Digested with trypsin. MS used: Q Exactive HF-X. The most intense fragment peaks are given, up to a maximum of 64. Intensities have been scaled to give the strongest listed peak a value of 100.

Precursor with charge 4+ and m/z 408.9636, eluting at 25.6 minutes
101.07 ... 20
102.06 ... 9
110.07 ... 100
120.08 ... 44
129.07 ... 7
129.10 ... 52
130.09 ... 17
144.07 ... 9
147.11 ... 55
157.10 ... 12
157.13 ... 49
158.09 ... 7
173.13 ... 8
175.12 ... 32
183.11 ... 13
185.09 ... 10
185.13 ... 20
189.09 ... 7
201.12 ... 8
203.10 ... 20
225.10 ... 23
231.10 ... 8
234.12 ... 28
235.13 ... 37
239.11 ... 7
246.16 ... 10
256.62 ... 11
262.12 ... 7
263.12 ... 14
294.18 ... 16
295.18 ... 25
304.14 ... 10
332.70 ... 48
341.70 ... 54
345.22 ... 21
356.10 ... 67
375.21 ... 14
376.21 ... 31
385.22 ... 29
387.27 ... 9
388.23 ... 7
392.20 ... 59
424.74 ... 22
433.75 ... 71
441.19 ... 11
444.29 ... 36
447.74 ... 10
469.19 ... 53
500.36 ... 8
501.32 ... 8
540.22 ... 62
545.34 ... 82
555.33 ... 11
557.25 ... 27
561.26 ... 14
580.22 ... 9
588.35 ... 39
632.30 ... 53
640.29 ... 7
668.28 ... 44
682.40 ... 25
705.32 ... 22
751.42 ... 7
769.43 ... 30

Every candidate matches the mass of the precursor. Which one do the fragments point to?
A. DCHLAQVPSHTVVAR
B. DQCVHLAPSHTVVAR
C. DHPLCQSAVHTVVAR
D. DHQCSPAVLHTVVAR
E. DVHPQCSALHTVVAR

(A)
Matched b and y ions per candidate: 14 for A, 10 for B, 7 for C, 7 for D and 7 for E.

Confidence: firm
Peak annotations: 110.07 -> H immonium | 545.34 -> y5+ | 433.75 -> y8++ | 356.10 -> b3+ | 540.22 -> b5+ | 341.70 -> y6++ | 469.19 -> b4+ | 157.13 -> int LA-CO | 332.70 -> y6-H2O++ | 668.28 -> b6+ | 444.29 -> y4+ | 175.12 -> y1+ | 376.21 -> y7-H2O++ | 769.43 -> y7+ | 385.22 -> y7++ | 682.40 -> y6+ | 225.10 -> int SH | 424.74 -> y8-H2O++ | 345.22 -> y3+ | 185.13 -> int LA | 101.07 -> Q immonium | 183.11 -> int TV-H2O | 157.10 -> int PS-CO | 441.19 -> a4+ | 246.16 -> y2+ | 185.09 -> int PS | 201.12 -> int TV | 173.13 -> int TV-CO | 239.11 -> int HT | 158.09 -> y1-NH3+ | 751.42 -> y7-H2O+ | 640.29 -> a6+